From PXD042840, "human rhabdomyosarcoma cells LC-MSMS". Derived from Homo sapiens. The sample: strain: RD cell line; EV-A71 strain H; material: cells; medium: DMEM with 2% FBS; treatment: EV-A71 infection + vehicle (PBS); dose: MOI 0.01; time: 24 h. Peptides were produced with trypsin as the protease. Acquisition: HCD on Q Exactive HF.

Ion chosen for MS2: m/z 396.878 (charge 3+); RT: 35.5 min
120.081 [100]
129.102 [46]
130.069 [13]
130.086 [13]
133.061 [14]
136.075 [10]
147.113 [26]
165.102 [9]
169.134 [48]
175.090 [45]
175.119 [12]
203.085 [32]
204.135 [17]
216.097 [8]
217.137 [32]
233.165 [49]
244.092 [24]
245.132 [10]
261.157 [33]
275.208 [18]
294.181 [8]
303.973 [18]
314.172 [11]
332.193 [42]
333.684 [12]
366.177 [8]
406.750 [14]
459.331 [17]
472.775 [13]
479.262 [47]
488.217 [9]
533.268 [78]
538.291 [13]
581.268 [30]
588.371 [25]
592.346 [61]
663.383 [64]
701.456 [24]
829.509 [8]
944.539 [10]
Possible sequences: no reliable match
Observed mass: 1187.612 Da